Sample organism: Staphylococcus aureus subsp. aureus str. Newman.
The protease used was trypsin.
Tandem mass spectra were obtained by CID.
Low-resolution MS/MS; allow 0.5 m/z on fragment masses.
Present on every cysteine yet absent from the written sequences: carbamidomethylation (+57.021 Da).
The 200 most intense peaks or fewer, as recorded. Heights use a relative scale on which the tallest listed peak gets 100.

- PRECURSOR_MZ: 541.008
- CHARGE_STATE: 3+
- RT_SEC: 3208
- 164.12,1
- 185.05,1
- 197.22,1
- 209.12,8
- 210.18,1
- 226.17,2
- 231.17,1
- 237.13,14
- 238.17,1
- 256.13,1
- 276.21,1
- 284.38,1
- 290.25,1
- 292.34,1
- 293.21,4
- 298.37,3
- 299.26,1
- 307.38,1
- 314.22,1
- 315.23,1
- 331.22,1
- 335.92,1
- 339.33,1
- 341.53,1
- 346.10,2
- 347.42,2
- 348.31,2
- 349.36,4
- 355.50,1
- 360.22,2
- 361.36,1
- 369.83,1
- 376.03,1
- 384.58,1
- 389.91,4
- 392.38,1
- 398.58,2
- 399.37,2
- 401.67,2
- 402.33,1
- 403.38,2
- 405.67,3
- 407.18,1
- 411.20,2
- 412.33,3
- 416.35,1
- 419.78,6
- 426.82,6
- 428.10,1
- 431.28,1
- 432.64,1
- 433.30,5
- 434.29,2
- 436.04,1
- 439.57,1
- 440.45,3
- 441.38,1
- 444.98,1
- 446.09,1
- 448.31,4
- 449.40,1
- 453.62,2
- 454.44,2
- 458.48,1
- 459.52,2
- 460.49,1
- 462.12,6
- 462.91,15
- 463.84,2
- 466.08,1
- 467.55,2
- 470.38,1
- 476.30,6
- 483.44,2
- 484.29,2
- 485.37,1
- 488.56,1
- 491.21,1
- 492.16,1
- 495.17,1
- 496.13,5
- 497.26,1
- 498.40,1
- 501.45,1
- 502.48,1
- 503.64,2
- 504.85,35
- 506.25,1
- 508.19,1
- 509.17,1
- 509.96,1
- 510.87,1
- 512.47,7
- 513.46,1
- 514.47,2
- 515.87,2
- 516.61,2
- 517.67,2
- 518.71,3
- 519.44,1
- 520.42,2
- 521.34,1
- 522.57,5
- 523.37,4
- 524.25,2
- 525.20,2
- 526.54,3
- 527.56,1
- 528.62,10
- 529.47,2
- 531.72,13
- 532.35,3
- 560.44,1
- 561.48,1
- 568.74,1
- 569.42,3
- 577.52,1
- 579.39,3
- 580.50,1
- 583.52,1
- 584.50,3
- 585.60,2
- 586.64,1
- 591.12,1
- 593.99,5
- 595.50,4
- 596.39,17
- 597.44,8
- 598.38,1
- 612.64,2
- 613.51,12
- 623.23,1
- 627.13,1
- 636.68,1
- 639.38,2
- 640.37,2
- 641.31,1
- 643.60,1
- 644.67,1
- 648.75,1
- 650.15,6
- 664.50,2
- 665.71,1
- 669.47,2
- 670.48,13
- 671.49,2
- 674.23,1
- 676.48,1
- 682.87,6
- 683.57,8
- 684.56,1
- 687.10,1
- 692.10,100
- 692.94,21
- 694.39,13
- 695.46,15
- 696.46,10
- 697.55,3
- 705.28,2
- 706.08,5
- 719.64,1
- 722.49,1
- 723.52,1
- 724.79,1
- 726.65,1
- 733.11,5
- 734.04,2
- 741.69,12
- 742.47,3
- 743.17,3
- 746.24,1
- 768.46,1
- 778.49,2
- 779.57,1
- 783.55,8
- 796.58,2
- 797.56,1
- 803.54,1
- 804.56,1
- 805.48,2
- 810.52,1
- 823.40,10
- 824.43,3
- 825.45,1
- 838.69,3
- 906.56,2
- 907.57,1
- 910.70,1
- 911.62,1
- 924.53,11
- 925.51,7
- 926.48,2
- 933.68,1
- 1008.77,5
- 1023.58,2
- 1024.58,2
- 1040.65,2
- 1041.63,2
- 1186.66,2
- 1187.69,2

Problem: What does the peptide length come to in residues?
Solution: 14 residues.

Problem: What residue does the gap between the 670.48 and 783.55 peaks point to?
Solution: The observed gap, 113.07, agrees with the residue mass of leucine or isoleucine (L/I), 113.08.

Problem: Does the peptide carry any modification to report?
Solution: Yes, a heavy SILAC label on K1, a heavy SILAC label on K2 and a heavy SILAC label on K14.

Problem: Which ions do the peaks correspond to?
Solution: 440.45 -> y4, 569.42 -> y5, 670.48 -> y6, 783.55 -> y7, 1008.77 -> y9, 504.85 -> y9(2+), 743.17 -> y13(2+), 613.51 -> b5, 838.69 -> b7, 683.57 -> b12(2+), 595.50 -> b5-18, 596.39 -> b5-17, 597.44 -> b5-17 iso1, 671.49 -> y6 iso1

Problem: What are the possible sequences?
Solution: K[+8.0142]K[+8.0142]QIVPQITEALTK[+8.0142]
How sure: 99%
Lower-ranked matches: -

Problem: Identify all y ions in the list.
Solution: y4, y5, y6, y7, y9 and y13.